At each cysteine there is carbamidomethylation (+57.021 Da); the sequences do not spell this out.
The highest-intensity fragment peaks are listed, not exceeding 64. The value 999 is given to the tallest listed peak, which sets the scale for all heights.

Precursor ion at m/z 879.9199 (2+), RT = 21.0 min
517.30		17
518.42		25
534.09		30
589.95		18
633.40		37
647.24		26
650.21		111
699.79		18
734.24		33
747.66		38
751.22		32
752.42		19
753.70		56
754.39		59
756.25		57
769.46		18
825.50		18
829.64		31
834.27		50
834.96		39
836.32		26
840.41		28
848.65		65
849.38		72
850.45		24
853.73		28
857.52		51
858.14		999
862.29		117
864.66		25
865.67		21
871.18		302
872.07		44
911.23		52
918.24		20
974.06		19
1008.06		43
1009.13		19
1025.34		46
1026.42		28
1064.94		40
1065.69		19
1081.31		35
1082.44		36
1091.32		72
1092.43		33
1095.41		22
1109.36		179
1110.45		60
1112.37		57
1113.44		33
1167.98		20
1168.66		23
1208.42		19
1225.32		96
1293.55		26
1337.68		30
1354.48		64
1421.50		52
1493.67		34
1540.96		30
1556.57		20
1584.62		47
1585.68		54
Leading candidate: TFRELSNCTPSQYR - 99%
Mods: only the fixed ones
Formula: C74H115N23O25S
Error: +5.5 ppm
Bond coverage: 10 of 13
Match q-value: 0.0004
Protein's organism: Trichococcus patagoniensis
Measured neutral mass: 1757.825 Da
Residues the ladder does not order: T1-R3, P10-S11
Marked peaks: 534.09 b4 | 647.24 b5 | 650.21 y5 | 751.22 y6 | 871.18 precursor-H2O 2+ | 911.23 y7 | 1025.34 y8 | 1026.42 y8 iso1 | 1091.32 b9-H2O | 1095.41 y9-NH3 | 1109.36 b9 | 1110.45 b9 iso1 | 1112.37 y9 | 1113.44 y9 iso1 | 1208.42 y10-NH3 | 1225.32 y10 | 1293.55 b11 | 1354.48 y11 | 1421.50 b12 | 1556.57 a13 | 1584.62 b13 | 1585.68 b13 iso1

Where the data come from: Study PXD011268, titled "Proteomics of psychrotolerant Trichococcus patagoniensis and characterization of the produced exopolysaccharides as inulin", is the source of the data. Species: Trichococcus patagoniensis. Sample conditions: strain: DSM 18806T; material: cells; treatment: growth at 30 °C; extract: French press lysate, in-gel tryptic digest; fraction: gel slice c. Digestion enzyme: trypsin. Spectra were recorded on LTQ Orbitrap using CID fragmentation. Low-resolution MS/MS; allow 0.5 m/z on fragment masses.